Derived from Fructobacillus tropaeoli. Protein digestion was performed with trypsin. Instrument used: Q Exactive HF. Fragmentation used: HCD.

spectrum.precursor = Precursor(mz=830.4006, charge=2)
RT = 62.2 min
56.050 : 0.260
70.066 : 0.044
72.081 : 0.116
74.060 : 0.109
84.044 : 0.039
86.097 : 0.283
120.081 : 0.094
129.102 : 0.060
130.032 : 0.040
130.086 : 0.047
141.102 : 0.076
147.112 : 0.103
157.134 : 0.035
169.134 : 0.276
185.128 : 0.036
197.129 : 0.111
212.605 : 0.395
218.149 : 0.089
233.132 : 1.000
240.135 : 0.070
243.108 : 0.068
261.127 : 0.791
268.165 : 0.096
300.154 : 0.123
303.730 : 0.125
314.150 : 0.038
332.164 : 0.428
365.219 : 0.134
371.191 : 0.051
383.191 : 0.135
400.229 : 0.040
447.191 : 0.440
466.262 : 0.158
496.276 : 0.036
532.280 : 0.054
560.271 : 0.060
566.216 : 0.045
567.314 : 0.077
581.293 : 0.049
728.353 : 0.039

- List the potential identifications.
  M(ox)LADLAVSDFDTFAK 0.99

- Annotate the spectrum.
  {"72.081": "immonium V", "74.060": "immonium T", "86.097": "immonium L/I", "120.081": "immonium F", "129.102": "y1-H2O", "130.086": "y1-NH3", "147.112": "y1", "157.134": "int. LA-CO", "185.128": "int. LA", "197.129": "b2-CH4SO", "218.149": "y2", "233.132": "a2", "261.127": "b2", "268.165": "b3-CH4SO", "300.154": "int. LAD", "314.150": "b3-H2O", "332.164": "b3", "365.219": "y3", "371.191": "int. ADLA", "383.191": "b4-CH4SO", "447.191": "b4", "466.262": "y4", "496.276": "b5-CH4SO", "532.280": "a5", "560.271": "b5", "567.314": "b6-CH4SO", "581.293": "y5", "728.353": "y6"}

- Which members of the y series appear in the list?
  y1, y2, y3, y4, y5 and y6.